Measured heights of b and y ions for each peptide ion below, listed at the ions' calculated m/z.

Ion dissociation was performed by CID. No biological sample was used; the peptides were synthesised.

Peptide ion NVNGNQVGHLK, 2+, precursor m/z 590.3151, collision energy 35
483.759 [100] [y9++]
966.512 [89] [y9]
454.277 [40] [y4]
852.469 [36] [y8]
533.294 [26] [y10++]
553.346 [21] [y5]
214.119 [20] [b2]
920.433 [12] [b9]
1033.517 [11] [b10]
795.447 [10] [y7]
260.197 [10] [y2]
397.256 [9] [y3]
681.404 [9] [y6]
726.353 [8] [b7]
627.284 [5] [b6]
328.162 [4] [b3]
499.226 [4] [b5]
385.183 [3] [b4]
426.738 [3] [y8++]
517.262 [3] [b10++]
398.227 [2] [y7++]
460.720 [2] [b9++]
783.374 [1] [b8]
341.206 [1] [y6++]
277.176 [1] [y5++]
1065.580 [1] [y10]

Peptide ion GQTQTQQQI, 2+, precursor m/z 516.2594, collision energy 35
644.300 [100] [b6]
388.219 [88] [y3]
617.325 [76] [y5]
415.194 [43] [b4]
772.358 [26] [b7]
900.417 [16] [b8]
260.160 [11] [y2]
287.135 [7] [b3]
745.384 [7] [y6]
186.087 [5] [b2]
846.432 [2] [y7]
516.241 [1] [b5]
516.278 [1] [y4]

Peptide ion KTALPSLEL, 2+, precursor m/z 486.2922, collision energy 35
414.271 [100] [b4]
558.313 [93] [y5]
840.483 [81] [b8]
420.745 [47] [b8++]
711.440 [41] [b7]
261.145 [9] [y2]
671.397 [6] [y6]
598.356 [4] [b6]
301.187 [4] [b3]
511.324 [3] [b5]
461.261 [2] [y4]
374.229 [2] [y3]
356.224 [2] [b7++]
742.435 [1] [y7]
230.150 [1] [b2]
843.482 [1] [y8]

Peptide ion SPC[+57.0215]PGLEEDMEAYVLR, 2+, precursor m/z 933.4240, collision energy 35
841.382 [100] [y14++]
1521.725 [62] [y13]
761.366 [45] [y13++]
1254.567 [37] [y10]
1125.525 [26] [y9]
889.908 [16] [y15++]
1424.673 [13] [y12]
996.482 [12] [y8]
881.455 [11] [y7]
870.366 [10] [b8]
750.414 [9] [y6]
741.324 [7] [b7]
1367.651 [7] [y11]
621.372 [7] [y5]
985.393 [7] [b9]
550.335 [6] [y4]
345.123 [6] [b3]
1578.645 [4] [b14]
1479.577 [4] [b13]
612.281 [4] [b6]
1681.756 [4] [y14]
1691.729 [2] [b15]
387.271 [2] [y3]
627.787 [2] [y10++]
288.203 [2] [y2]
1245.476 [2] [b11]
563.266 [1] [y9++]
499.197 [1] [b5]
1778.809 [1] [y15]
442.175 [1] [b4]

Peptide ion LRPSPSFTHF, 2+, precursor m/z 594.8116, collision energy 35
886.478 [100] [b8]
512.272 [76] [b9++]
919.431 [40] [y8]
785.430 [31] [b7]
303.145 [27] [y2]
270.192 [17] [b2]
404.193 [9] [y3]
735.346 [8] [y6]
638.293 [7] [y5]
638.362 [7] [b6]
443.743 [6] [b8++]
454.277 [5] [b4]
551.261 [4] [y4]
551.330 [4] [b5]
1023.537 [3] [b9]
538.270 [3] [y9++]
460.219 [2] [y8++]
393.219 [1] [b7++]
411.693 [1] [y7++]
822.378 [1] [y7]
368.177 [1] [y6++]
1075.532 [1] [y9]
276.169 [1] [b5++]
367.245 [1] [b3]
319.650 [1] [y5++]
319.685 [1] [b6++]

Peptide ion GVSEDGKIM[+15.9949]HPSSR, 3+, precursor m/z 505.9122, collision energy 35
680.320 [100] [y12++]
572.282 [33] [y10++]
636.804 [16] [y11++]
671.309 [14] [b13++]
446.236 [12] [y4]
514.769 [9] [y9++]
488.199 [8] [b5]
627.793 [6] [b12++]
583.295 [5] [y5]
535.750 [5] [b10++]
244.129 [4] [b3]
157.097 [3] [b2]
422.211 [3] [y7++]
467.221 [2] [b9++]
584.277 [2] [b11++]
730.330 [2] [y6]
223.622 [2] [y4++]
349.183 [2] [y3]
843.414 [1] [y7]
175.095 [1] [y3++]
175.119 [1] [y1]
365.669 [1] [y6++]
373.172 [1] [b4]
673.315 [1] [b7]
292.151 [1] [y5++]
262.151 [1] [y2]
933.435 [1] [b9]
393.703 [1] [b8++]
545.220 [1] [b6]
786.399 [1] [b8]
1070.494 [1] [b10]
337.161 [1] [b7++]
729.854 [1] [y13++]
971.509 [1] [y8]
1028.531 [1] [y9]

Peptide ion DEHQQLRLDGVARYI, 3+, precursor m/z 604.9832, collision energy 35
716.407 [100] [y12++]
568.278 [42] [b9++]
678.393 [35] [y6]
784.936 [30] [y13++]
588.348 [23] [y10++]
652.378 [23] [y11++]
531.806 [18] [y9++]
510.194 [12] [b4]
510.765 [12] [b8++]
454.223 [11] [b7++]
382.136 [8] [b3]
638.253 [7] [b5]
793.420 [7] [y7]
522.303 [7] [y4]
906.504 [7] [y8]
751.337 [5] [b6]
646.323 [5] [b11++]
596.789 [4] [b10++]
907.438 [4] [b7]
759.892 [3] [b13++]
621.372 [3] [y5]
681.842 [3] [b12++]
397.214 [2] [y7++]
841.424 [2] [b14++]
295.165 [2] [y2]
245.077 [2] [b2]
451.266 [1] [y3]
376.172 [1] [b6++]
311.190 [1] [y5++]
319.630 [1] [b5++]
226.137 [1] [y3++]
849.458 [1] [y14++]
1020.522 [1] [b8]
1062.605 [1] [y9]

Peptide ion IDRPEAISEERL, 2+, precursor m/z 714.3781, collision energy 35
600.323 [100] [y10++]
657.836 [57] [y11++]
417.246 [29] [y3]
1011.511 [25] [b9]
648.831 [23] [b11++]
1043.537 [20] [y9]
385.219 [11] [b3]
817.441 [10] [y7]
611.315 [8] [b5]
795.436 [7] [b7]
288.203 [6] [y2]
1140.553 [6] [b10]
633.320 [4] [y5]
570.780 [4] [b10++]
682.352 [3] [b6]
746.404 [3] [y6]
882.468 [2] [b8]
522.272 [1] [y9++]
229.118 [1] [b2]
946.484 [1] [y8]
506.259 [1] [b9++]
546.288 [1] [y4]
441.738 [1] [b8++]
409.224 [1] [y7++]
1199.638 [1] [y10]
398.222 [1] [b7++]

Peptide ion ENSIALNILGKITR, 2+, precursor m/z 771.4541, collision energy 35
1098.699 [100] [y10]
914.578 [95] [y8]
1027.662 [76] [y9]
574.367 [73] [y5]
687.451 [64] [y6]
649.911 [43] [y12++]
800.535 [33] [y7]
706.933 [32] [y13++]
549.853 [21] [y10++]
606.395 [18] [y11++]
389.251 [18] [y3]
517.346 [15] [y4]
855.457 [10] [b8]
1211.783 [10] [y11]
331.125 [8] [b3]
1266.742 [8] [b12]
514.335 [7] [y9++]
515.246 [7] [b5]
276.167 [6] [y2]
968.541 [5] [b9]
1298.815 [5] [y12]
1367.789 [5] [b13]
742.373 [5] [b7]
1153.658 [4] [b11]
444.209 [3] [b4]
244.093 [3] [b2]
628.330 [3] [b6]
457.793 [2] [y8++]
1025.563 [1] [b10]
684.398 [1] [b13++]
577.332 [1] [b11++]
400.771 [1] [y7++]